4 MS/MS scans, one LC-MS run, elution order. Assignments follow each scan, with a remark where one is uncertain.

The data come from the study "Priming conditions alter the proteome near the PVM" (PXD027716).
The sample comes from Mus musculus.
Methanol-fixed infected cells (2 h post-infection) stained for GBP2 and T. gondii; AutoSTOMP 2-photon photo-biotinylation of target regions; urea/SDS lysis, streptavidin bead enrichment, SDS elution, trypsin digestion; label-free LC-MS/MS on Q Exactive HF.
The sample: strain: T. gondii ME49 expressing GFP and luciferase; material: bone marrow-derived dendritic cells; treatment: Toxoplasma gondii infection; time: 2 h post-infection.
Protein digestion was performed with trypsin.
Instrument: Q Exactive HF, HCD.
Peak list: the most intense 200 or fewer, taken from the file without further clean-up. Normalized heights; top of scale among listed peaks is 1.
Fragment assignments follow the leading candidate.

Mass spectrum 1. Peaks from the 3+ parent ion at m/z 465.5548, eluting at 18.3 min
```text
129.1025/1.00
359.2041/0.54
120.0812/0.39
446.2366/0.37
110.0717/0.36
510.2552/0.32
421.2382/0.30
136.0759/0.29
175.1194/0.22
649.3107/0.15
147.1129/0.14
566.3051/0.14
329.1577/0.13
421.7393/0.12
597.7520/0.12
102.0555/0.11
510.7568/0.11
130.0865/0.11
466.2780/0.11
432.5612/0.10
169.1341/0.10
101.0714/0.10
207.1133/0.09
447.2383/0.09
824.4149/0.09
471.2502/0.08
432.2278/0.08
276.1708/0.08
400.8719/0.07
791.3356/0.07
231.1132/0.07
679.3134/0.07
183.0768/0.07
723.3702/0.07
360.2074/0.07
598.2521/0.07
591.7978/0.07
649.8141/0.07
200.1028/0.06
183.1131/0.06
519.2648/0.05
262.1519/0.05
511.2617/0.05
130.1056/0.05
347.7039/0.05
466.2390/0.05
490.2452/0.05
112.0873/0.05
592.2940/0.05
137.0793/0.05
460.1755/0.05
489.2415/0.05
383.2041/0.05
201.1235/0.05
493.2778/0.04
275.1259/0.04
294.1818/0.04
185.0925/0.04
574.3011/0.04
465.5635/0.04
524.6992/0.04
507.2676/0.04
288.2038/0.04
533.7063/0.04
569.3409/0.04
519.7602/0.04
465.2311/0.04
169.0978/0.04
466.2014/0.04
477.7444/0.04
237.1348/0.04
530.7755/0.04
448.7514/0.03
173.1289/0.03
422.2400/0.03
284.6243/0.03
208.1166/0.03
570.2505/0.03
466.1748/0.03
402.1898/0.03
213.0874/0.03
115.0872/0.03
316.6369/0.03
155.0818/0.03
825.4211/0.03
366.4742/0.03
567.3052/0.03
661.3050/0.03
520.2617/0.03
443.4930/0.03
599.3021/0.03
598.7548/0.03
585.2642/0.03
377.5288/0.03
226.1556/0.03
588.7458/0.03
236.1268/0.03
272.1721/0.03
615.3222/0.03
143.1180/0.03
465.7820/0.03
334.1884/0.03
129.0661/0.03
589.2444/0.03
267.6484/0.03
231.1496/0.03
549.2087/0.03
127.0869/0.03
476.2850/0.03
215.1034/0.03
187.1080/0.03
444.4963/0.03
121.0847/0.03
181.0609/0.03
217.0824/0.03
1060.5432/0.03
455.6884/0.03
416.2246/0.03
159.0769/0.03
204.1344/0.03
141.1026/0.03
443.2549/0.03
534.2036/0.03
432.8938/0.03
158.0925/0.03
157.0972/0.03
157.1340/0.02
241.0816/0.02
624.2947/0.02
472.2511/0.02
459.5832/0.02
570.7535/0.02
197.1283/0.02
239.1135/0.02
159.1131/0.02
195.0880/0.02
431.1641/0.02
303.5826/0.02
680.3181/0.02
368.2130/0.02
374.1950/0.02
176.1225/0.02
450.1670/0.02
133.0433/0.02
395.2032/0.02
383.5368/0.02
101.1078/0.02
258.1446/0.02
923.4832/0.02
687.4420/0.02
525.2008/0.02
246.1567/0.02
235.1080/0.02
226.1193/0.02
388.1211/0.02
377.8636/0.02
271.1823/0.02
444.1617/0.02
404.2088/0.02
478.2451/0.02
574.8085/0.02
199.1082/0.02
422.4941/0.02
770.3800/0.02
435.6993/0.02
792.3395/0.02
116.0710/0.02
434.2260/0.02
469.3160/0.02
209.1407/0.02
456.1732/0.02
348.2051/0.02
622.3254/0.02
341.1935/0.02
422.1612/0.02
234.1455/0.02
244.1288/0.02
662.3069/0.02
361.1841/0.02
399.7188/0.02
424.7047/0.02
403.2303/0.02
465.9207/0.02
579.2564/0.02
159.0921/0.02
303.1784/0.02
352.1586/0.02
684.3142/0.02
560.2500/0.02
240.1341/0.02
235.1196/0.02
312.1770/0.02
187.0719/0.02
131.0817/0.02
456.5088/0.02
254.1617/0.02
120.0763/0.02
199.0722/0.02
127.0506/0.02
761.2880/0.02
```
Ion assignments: 175.1194 is y1+ +R, 262.1519 is y2+ +S, 359.2041 is y3+ +P, 446.2366 is y4+ +S, 791.3356 is y7+ +PPC[Trioxidation], 560.2500 is y10++ +GDR, 624.2947 is y11++ +K, 276.1708 is b2+ +FK, 399.7188 is b7++, 158.0925 is y1-NH3+, 341.1935 is y3-H2O+, 329.1577 is GDR internal, 466.2390 is DRPP internal, 101.1078 is K immonium, 112.0873 is R-NH3 immonium, 120.0812 is F immonium, 121.0847 is F immonium isotope, 176.1225 is y1+ isotope, 360.2074 is y3+ isotope, 447.2383 is y4+ isotope, 792.3395 is y7+ isotope
Ranked matches:
1. FKGDRPPC[Trioxidation]SPSR, probability 80%

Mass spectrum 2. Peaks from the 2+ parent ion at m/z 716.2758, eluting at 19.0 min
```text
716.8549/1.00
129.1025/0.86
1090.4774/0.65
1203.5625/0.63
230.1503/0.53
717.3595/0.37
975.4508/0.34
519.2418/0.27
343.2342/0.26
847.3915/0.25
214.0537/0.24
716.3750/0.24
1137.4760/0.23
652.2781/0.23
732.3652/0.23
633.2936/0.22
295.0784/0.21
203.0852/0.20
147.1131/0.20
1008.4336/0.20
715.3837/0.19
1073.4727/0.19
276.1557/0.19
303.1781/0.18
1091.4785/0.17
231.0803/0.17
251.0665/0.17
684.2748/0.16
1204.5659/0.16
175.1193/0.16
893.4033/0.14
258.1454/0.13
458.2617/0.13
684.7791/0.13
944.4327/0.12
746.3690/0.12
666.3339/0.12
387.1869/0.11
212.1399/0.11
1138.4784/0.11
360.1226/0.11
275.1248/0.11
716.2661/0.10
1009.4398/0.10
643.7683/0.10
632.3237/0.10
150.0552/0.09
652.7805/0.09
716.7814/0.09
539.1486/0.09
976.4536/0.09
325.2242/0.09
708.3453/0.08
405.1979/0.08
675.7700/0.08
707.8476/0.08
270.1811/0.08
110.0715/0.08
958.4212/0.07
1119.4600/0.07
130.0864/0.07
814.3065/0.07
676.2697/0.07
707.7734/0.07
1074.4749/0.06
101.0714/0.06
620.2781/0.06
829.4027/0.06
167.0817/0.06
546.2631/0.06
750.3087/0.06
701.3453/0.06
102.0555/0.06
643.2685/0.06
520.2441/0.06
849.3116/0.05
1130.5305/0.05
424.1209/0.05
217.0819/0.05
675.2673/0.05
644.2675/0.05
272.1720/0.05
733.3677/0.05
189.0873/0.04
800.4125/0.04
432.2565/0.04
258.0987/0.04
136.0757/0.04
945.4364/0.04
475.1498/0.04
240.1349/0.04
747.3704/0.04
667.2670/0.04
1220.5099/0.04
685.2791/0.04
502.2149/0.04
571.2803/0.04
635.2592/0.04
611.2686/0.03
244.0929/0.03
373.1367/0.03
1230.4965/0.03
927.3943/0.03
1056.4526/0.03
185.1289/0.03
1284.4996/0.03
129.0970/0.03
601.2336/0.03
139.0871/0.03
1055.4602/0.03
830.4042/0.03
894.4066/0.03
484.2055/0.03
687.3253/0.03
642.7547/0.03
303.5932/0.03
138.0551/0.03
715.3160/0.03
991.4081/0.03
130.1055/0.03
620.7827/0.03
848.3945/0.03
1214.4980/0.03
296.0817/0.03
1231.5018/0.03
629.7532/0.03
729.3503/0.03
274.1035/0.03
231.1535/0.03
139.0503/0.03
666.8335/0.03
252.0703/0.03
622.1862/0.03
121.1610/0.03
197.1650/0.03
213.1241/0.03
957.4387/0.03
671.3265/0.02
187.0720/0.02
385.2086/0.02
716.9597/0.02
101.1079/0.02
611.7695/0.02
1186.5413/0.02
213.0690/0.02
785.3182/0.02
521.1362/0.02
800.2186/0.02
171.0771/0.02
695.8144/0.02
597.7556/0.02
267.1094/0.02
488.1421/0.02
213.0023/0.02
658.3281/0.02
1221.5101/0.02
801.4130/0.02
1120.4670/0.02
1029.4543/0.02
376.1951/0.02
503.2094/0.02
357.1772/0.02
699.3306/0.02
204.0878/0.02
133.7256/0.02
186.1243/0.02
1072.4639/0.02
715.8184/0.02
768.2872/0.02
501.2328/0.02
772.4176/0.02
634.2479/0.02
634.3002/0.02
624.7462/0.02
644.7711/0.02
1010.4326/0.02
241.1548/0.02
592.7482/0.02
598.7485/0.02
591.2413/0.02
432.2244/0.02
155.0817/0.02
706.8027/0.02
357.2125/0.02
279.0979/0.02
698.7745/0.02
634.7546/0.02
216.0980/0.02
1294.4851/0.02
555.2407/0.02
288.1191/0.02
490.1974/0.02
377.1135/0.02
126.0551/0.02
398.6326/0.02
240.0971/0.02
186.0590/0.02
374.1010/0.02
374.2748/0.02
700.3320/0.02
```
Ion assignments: 147.1131 is y1+ +K, 276.1557 is y2+ +E, 405.1979 is y3+ +E, 519.2418 is y4+ +N, 632.3237 is y5+ +L, 746.3690 is y6+ +N, 893.4033 is y7+ +M[Oxidation], 1008.4336 is y8+ +D, 1137.4760 is y9+ +E, 295.0784 is b2+ +MM[Dioxidation], 424.1209 is b3+ +E, 539.1486 is b4+ +D, 129.1025 is y1-H2O+, 130.0864 is y1-NH3+, 258.1454 is y2-H2O+, 387.1869 is y3-H2O+, 501.2328 is y4-H2O+, 502.2149 is y4-NH3+, 829.4027 is y7-CH4SO+, 944.4327 is y8-CH4SO+, 991.4081 is y8-NH3+, 1073.4727 is y9-CH4SO+, 1119.4600 is y9-H2O+, 521.1362 is b4-H2O+, 622.1862 is b5-CH4SO+, 849.3116 is b7-CH4SO+, 684.2748 is p-CH4SO++, 357.1772 is LNE internal, 373.1367 is NEE internal, 377.1135 is DM[Oxidation]N internal, 490.1974 is DM[Oxidation]NL internal, 101.1079 is K immonium, 102.0555 is E immonium, 130.1055 is y1-H2O+ isotope, 296.0817 is b2+ isotope, 520.2441 is y4+ isotope, 684.7791 is p-CH4SO++ isotope, 685.2791 is p-CH4SO++ 2nd isotope, 747.3704 is y6+ isotope, 830.4042 is y7-CH4SO+ isotope, 894.4066 is y7+ isotope, 945.4364 is y8-CH4SO+ isotope, 1009.4398 is y8+ isotope, 1074.4749 is y9-CH4SO+ isotope, 1120.4670 is y9-H2O+ isotope, 1138.4784 is y9+ isotope
Ranked matches:
1. MM[Dioxidation]EDM[Oxidation]NLNEEK, probability 50%
2. M[Dioxidation]MEDM[Oxidation]NLNEEK, probability 40%
Positional isomers that this scan does not fully resolve.
From protein: Protein diaphanous homolog 2 (Diaph2, O70566)

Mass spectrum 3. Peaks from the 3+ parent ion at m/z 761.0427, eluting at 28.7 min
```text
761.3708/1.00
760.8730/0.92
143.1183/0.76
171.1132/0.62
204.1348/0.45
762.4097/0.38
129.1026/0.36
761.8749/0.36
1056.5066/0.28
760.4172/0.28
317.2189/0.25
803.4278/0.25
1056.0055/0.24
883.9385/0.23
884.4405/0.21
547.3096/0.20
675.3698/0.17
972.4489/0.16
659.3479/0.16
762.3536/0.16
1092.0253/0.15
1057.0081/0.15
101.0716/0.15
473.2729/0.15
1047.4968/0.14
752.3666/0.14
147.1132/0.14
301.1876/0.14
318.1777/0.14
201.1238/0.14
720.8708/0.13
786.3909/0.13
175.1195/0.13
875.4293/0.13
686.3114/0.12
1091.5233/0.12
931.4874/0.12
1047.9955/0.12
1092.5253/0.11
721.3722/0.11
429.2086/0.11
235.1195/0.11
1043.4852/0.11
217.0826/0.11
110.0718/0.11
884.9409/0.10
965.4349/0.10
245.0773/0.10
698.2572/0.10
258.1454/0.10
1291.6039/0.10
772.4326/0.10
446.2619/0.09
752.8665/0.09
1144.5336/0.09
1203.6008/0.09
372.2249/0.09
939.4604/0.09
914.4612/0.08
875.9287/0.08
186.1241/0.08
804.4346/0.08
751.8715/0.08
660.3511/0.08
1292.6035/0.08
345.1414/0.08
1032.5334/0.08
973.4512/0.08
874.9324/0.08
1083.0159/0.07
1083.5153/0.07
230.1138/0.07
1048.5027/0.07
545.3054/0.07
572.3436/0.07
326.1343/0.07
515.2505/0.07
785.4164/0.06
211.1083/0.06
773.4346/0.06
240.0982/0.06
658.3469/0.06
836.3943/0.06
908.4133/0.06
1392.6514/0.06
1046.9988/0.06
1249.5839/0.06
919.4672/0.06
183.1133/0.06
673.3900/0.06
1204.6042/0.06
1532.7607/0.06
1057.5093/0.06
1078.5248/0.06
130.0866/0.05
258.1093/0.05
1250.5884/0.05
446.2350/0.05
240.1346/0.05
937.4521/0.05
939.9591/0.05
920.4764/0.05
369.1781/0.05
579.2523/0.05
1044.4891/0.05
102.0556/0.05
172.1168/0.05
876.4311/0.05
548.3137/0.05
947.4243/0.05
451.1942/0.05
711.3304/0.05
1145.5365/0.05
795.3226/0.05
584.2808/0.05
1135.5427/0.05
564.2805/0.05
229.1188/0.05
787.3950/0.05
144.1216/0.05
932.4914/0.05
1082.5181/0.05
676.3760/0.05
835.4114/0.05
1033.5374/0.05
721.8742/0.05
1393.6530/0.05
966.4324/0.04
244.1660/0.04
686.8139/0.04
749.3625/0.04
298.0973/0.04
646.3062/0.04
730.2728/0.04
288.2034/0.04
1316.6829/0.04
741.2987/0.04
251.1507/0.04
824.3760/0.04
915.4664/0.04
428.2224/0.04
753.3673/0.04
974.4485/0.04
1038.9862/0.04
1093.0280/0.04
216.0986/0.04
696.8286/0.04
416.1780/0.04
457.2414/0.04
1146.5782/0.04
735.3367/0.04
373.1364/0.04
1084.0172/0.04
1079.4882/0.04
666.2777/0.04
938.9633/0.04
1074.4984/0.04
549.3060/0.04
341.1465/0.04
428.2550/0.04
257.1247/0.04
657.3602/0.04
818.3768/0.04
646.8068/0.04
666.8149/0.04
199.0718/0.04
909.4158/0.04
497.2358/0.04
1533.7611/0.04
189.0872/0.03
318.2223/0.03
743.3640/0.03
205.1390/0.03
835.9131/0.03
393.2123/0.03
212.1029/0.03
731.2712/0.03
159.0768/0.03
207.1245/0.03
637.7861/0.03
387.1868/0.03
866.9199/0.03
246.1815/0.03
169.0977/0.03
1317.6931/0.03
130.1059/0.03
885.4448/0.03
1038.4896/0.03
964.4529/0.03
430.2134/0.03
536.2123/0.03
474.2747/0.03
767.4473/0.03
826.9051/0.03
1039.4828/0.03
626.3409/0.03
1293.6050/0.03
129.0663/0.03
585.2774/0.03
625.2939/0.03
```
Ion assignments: 147.1132 is y1+ +K, 204.1348 is y2+ +G, 317.2189 is y3+ +L, 446.2619 is y4+ +E, 547.3096 is y5+ +T, 675.3698 is y6+ +Q, 803.4278 is y7+ +Q, 931.4874 is y8+ +Q, 1032.5334 is y9+ +T, 1146.5782 is y10+ +N, 1203.6008 is y11+ +G, 1316.6829 is y12+ +L, 1532.7607 is y14+ +SE, 835.4114 is y15++ +H, 883.9385 is y16++ +P, 1056.0055 is y19++ +SEQ, 1091.5233 is y20++ +A, 171.1132 is b2+ +VA, 258.1454 is b3+ +S, 387.1868 is b4+ +E, 515.2505 is b5+ +Q, 749.3625 is b7+ +PH, 836.3943 is b8+ +S, 965.4349 is b9+ +E, 1078.5248 is b10+ +L, 1135.5427 is b11+ +G, 1249.5839 is b12+ +N, 625.2939 is b12++, 129.1026 is y1-H2O+, 130.0866 is y1-NH3+, 186.1241 is y2-H2O+, 428.2550 is y4-H2O+, 657.3602 is y6-H2O+, 658.3469 is y6-NH3+, 785.4164 is y7-H2O+, 393.2123 is y7-H2O++, 914.4612 is y8-NH3+, 457.2414 is y8-H2O++, 826.9051 is y15-NH3++, 874.9324 is y16-H2O++, 875.4293 is y16-NH3++, 938.9633 is y17-H2O++, 939.4604 is y17-NH3++, 1046.9988 is y19-H2O++, 1047.4968 is y19-NH3++, 1082.5181 is y20-H2O++, 1083.0159 is y20-NH3++, 240.1346 is b3-H2O+, 369.1781 is b4-H2O+, 497.2358 is b5-H2O+, 818.3768 is b8-H2O+, 947.4243 is b9-H2O+, 666.8149 is b13-H2O++, 143.1183 is a2+, 159.0768 is AS internal, 189.0872 is SE-CO internal, 199.0718 is SE-H2O internal, 207.1245 is PH-CO internal, 212.1029 is TQ-H2O internal, 216.0986 is NT internal, 217.0826 is SE internal, 230.1138 is TQ internal, 235.1195 is PH internal, 240.0982 is EQ-H2O internal, 257.1247 is QQ internal, 258.1093 is EQ internal, 345.1414 is SEQ internal, 416.1780 is ASEQ internal, 451.1942 is PHSE internal, 564.2805 is PHSEL internal, 101.0716 is Q immonium, 102.0556 is E immonium, 110.0718 is H immonium, 130.1059 is y1-H2O+ isotope, 144.1216 is a2+ isotope, 172.1168 is b2+ isotope, 205.1390 is y2+ isotope, 318.2223 is y3+ isotope, 548.3137 is y5+ isotope, 676.3760 is y6+ isotope, 804.4346 is y7+ isotope, 835.9131 is y15++ isotope, 875.9287 is y16-NH3++ isotope, 876.4311 is y16-NH3++ 2nd isotope, 884.4405 is y16++ isotope, 884.9409 is y16++ 2nd isotope, 885.4448 is y16++ 3rd isotope, 915.4664 is y8-NH3+ isotope, 932.4914 is y8+ isotope, 939.9591 is y17-NH3++ isotope, 966.4324 is b9+ isotope, 1033.5374 is y9+ isotope, 1047.9955 is y19-NH3++ isotope, 1048.5027 is y19-NH3++ 2nd isotope, 1056.5066 is y19++ isotope, 1057.0081 is y19++ 2nd isotope, 1057.5093 is y19++ 3rd isotope, 1083.5153 is y20-NH3++ isotope, 1084.0172 is y20-NH3++ 2nd isotope, 1092.0253 is y20++ isotope, 1092.5253 is y20++ 2nd isotope, 1093.0280 is y20++ 3rd isotope, 1204.6042 is y11+ isotope, 1250.5884 is b12+ isotope, 1317.6931 is y12+ isotope, 1533.7611 is y14+ isotope
Ranked matches:
1. VASEQPHSELGNTQQQTELGK, probability 99%
Modifications: none; Elemental formula: C94H153N29O37; From protein: Fructose-bisphosphate aldolase (Aldoa, A6ZI44); Order not fixed by the main ion series: none

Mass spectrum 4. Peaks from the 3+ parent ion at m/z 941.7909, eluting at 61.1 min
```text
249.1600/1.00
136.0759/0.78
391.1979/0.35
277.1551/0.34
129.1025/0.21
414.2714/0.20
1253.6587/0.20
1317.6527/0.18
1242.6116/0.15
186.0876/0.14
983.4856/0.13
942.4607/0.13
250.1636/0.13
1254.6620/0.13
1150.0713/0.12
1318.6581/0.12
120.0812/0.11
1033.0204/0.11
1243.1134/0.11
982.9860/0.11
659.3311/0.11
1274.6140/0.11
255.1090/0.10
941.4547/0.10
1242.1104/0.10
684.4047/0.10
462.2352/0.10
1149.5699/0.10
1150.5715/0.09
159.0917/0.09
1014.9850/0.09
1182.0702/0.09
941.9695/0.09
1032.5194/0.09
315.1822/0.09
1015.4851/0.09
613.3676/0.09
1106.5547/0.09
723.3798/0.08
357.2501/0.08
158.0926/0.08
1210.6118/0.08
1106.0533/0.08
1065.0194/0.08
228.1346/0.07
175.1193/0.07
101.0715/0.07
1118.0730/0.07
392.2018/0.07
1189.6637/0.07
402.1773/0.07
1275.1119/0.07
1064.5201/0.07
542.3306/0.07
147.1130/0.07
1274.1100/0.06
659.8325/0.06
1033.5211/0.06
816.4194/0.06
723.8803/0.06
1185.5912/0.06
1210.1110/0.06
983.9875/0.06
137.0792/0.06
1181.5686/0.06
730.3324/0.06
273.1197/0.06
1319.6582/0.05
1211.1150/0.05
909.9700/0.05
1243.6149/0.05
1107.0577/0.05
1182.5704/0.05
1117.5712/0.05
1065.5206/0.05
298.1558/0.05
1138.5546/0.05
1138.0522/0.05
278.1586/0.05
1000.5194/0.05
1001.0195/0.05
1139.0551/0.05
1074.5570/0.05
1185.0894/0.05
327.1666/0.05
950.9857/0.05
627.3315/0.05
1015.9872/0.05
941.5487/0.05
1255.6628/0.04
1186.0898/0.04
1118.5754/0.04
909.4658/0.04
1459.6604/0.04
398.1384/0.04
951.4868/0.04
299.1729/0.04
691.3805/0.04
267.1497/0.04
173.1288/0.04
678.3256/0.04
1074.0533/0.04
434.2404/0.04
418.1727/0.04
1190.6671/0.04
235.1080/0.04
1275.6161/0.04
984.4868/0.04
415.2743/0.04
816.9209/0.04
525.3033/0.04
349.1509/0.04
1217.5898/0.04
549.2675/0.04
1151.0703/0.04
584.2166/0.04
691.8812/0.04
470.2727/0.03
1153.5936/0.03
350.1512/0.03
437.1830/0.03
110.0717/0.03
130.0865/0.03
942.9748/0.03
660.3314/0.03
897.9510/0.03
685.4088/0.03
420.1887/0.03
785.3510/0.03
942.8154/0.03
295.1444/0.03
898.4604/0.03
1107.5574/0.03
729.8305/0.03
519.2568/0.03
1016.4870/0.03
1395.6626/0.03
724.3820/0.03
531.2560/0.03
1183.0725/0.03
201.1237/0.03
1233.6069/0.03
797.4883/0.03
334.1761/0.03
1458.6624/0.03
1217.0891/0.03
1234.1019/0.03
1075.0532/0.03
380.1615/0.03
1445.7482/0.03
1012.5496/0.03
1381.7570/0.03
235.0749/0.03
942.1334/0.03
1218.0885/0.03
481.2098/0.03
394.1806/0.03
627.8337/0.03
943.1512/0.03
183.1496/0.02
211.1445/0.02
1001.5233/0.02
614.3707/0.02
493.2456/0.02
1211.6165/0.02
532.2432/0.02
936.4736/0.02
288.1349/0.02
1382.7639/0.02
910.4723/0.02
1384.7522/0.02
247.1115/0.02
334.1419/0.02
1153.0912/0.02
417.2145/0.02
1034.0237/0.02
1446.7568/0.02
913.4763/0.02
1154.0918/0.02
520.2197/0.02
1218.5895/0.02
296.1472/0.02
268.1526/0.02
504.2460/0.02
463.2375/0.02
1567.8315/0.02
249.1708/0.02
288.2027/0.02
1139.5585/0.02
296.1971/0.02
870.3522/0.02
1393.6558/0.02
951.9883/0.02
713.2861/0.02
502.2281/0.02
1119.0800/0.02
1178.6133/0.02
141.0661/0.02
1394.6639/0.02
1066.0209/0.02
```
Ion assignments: 147.1130 is y1+ +K, 357.2501 is y3+ +PL, 414.2714 is y4+ +G, 542.3306 is y5+ +Q, 613.3676 is y6+ +A, 684.4047 is y7+ +A, 797.4883 is y8+ +I, 1317.6527 is y12+, 659.3311 is y12++, 1445.7482 is y13+ +K, 723.3798 is y13++, 816.4194 is y14++ +W, 897.9510 is y15++ +Y, 1014.9850 is y17++ +M[Oxidation]S, 1064.5201 is y18++ +V, 1138.0522 is y19++ +F, 1181.5686 is y20++ +S, 1217.0891 is y21++ +A, 1274.1100 is y22++ +N, 277.1551 is b2+ +YI, 391.1979 is b3+ +N, 462.2352 is b4+ +A, 549.2675 is b5+ +S, 129.1025 is y1-H2O+, 130.0865 is y1-NH3+, 525.3033 is y5-NH3+, 982.9860 is y17-CH4SO++, 1032.5194 is y18-CH4SO++, 1106.0533 is y19-CH4SO++, 1149.5699 is y20-CH4SO++, 1185.0894 is y21-CH4SO++, 1242.1104 is y22-CH4SO++, 531.2560 is b5-H2O+, 532.2432 is b5-NH3+, 678.3256 is b6-H2O+, 249.1600 is a2+, 434.2404 is a4+, 158.0926 is NA-CO internal, 183.1496 is PL-CO internal, 186.0876 is NA internal, 211.1445 is PL internal, 228.1346 is IN internal, 235.0749 is M[Oxidation]S internal, 235.1080 is SF internal, 247.1115 is VM[Oxidation] internal, 255.1090 is NAS-H2O internal, 273.1197 is NAS internal, 299.1729 is INA internal, 315.1822 is WK internal, 334.1419 is VM[Oxidation]S internal, 334.1761 is SFV internal, 350.1512 is YW internal, 394.1806 is FVM[Oxidation] internal, 398.1384 is M[Oxidation]SY internal, 420.1887 is NASF internal, 437.1830 is SYW internal, 481.2098 is SFVM[Oxidation] internal, 584.2166 is M[Oxidation]SYW internal, 101.0715 is Q immonium, 120.0812 is F immonium, 136.0759 is Y immonium, 159.0917 is W immonium, 137.0792 is Y immonium isotope, 250.1636 is a2+ isotope, 278.1586 is b2+ isotope, 392.2018 is b3+ isotope, 415.2743 is y4+ isotope, 463.2375 is b4+ isotope, 614.3707 is y6+ isotope, 659.8325 is y12++ isotope, 660.3314 is y12++ 2nd isotope, 685.4088 is y7+ isotope, 723.8803 is y13++ isotope, 724.3820 is y13++ 2nd isotope, 816.9209 is y14++ isotope, 898.4604 is y15++ isotope, 983.4856 is y17-CH4SO++ isotope, 983.9875 is y17-CH4SO++ 2nd isotope, 984.4868 is y17-CH4SO++ 3rd isotope, 1015.4851 is y17++ isotope, 1015.9872 is y17++ 2nd isotope, 1016.4870 is y17++ 3rd isotope, 1033.0204 is y18-CH4SO++ isotope, 1033.5211 is y18-CH4SO++ 2nd isotope, 1034.0237 is y18-CH4SO++ 3rd isotope, 1065.0194 is y18++ isotope, 1065.5206 is y18++ 2nd isotope, 1066.0209 is y18++ 3rd isotope, 1106.5547 is y19-CH4SO++ isotope, 1107.0577 is y19-CH4SO++ 2nd isotope, 1107.5574 is y19-CH4SO++ 3rd isotope, 1138.5546 is y19++ isotope, 1139.0551 is y19++ 2nd isotope, 1139.5585 is y19++ 3rd isotope, 1150.0713 is y20-CH4SO++ isotope, 1150.5715 is y20-CH4SO++ 2nd isotope, 1151.0703 is y20-CH4SO++ 3rd isotope, 1182.0702 is y20++ isotope, 1182.5704 is y20++ 2nd isotope, 1183.0725 is y20++ 3rd isotope, 1185.5912 is y21-CH4SO++ isotope, 1186.0898 is y21-CH4SO++ 2nd isotope, 1217.5898 is y21++ isotope, 1218.0885 is y21++ 2nd isotope, 1218.5895 is y21++ 3rd isotope, 1242.6116 is y22-CH4SO++ isotope, 1243.1134 is y22-CH4SO++ 2nd isotope, 1243.6149 is y22-CH4SO++ 3rd isotope, 1274.6140 is y22++ isotope, 1275.1119 is y22++ 2nd isotope, 1275.6161 is y22++ 3rd isotope, 1318.6581 is y12+ isotope, 1319.6582 is y12+ 2nd isotope, 1446.7568 is y13+ isotope
Ranked matches:
1. YINASFVM[Oxidation]SYWKPEMM[Dioxidation]IAAQGPLK, probability 45%
2. YINASFVM[Oxidation]SYWKPEM[Dioxidation]MIAAQGPLK, probability 40%
Positional isomers that this scan does not fully resolve.
From protein: Receptor-type tyrosine-protein phosphatase C (Ptprc, P06800)